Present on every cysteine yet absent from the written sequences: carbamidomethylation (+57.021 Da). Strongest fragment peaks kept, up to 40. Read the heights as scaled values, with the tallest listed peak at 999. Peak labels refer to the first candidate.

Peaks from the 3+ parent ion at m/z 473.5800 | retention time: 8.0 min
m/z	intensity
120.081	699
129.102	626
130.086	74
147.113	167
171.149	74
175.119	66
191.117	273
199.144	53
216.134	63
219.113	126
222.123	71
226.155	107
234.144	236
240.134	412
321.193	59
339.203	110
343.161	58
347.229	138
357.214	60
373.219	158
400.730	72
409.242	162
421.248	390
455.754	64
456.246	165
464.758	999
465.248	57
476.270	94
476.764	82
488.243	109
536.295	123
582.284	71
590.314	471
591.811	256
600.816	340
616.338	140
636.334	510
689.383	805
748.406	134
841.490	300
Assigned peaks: 120.08 immonium F | 175.12 y1 | 191.12 a2 | 219.11 b2 | 373.22 y3 | 421.25 y7++ | 456.25 int. TQ(+0.98)PK | 476.76 y8-H2O++ | 488.24 y4 | 536.30 y9++ | 591.81 y10-H2O++ | 600.82 y10++ | 616.34 y5 | 636.33 y11++ | 841.49 y7
Interpretation: FAETQ(+0.98)PKKDTPR (confidence 0.98)
Chemical formula: C62H99N17O21
Monoisotopic mass: 1417.7201 Da
Precursor error: -1.4 ppm
Cleavages seen: 8 of 11
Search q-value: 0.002
Protein match: Elongation factor 1-gamma (EEF1G, P26641)
Species: Homo sapiens

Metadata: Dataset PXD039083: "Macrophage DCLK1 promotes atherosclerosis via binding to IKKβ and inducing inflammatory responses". The specimen is from Homo sapiens. Recorded for this sample: strain: HEK293T; material: cell lysate immunoprecipitate; genotype: Flag-DCLK1 overexpression; extract: co-immunoprecipitation. Digested with trypsin. Spectra were acquired by HCD fragmentation; the instrument was Q Exactive Plus.